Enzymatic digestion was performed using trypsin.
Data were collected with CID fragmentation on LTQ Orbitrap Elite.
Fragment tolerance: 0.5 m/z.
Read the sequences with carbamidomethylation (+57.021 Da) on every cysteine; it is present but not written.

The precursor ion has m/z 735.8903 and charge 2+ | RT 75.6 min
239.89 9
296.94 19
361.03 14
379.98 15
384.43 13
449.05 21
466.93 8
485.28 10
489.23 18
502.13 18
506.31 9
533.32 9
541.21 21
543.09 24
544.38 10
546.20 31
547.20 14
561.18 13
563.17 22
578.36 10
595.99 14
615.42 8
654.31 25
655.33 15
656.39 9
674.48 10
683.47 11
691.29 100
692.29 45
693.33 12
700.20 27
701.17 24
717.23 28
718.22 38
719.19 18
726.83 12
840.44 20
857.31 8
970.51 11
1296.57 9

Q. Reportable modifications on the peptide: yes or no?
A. Yes, the peptide bears cyclisation to pyroglutamate on the N-terminus.

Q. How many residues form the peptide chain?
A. The peptide is 13 residues long.

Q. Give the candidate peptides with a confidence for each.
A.
* (pyro)-QQGSTESVLNLRR, probability 99%

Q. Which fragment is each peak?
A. {"b2+": 239.89, "b3+": 296.94, "b5-H2O+": 466.93, "b5+": 485.28, "y4-NH3+": 541.21, "y9++": 544.38, "y5-NH3+": 654.31, "prec-H2O++": 726.83, "y7-NH3+": 840.44, "y7+": 857.31, "b12+": 1296.57}

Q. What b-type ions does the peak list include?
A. b2, b3, b5 and b12.